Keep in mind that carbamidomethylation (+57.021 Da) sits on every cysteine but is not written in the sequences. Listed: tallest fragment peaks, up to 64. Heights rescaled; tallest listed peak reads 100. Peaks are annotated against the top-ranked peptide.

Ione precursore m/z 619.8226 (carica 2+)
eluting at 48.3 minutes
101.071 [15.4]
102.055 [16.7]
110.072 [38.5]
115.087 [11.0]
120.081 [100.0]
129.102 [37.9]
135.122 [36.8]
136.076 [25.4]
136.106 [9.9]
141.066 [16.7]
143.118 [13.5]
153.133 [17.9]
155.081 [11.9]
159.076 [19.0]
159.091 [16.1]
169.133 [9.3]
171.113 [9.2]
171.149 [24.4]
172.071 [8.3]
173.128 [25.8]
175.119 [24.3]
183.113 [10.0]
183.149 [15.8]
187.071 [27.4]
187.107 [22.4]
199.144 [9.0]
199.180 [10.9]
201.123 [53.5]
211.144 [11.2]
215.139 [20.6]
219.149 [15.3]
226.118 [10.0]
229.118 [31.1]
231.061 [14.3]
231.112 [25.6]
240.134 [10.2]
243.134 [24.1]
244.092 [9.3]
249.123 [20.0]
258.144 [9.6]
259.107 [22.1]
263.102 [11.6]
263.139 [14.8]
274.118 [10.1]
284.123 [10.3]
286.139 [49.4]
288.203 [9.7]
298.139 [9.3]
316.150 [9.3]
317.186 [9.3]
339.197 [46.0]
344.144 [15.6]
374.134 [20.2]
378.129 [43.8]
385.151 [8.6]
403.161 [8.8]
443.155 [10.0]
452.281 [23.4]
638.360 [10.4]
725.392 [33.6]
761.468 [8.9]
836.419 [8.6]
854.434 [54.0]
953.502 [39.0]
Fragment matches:
  153.133 y1
  339.197 y3
  452.281 y4
  638.360 y5
  725.392 y6
  854.434 y7
  953.502 y8
  187.071 b2
  286.139 b3
  135.122 y1-18
  136.106 y1-17
  836.419 y7-18
  159.076 a2
  258.144 a3
  298.139 internal VES-18
  316.150 internal VES
  385.151 internal ESW-18
  403.161 internal ESW
  102.055 Imm-E
  159.091 Imm-W
Assignment: ADVVESWIGEK[Label:13C(6)]
Probability correct: 99%
Elemental formula: C49[13C]6H85N13O19 | Precursor mass error: +1.7 ppm | Explained intensity: 34% | Bond coverage: 8 of 10 | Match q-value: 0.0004 | Observed mass: 1237.631 Da | Stretches of unproven order: A1-D2, G9-E10

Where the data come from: Species sampled: Mus musculus. Bone/cartilage: DTT/IAA, 4 M GuHCl, trypsin; plasma and cryomilled skin: urea/SDS extraction, methanol/chloroform precipitation, trypsin; C18 SPE. Nano-LC (50 cm EASY-Spray, 60 min gradient) on Orbitrap Fusion Lumos or Q Exactive HF. Protease for the digest: trypsin. Note that fragmentation was by HCD.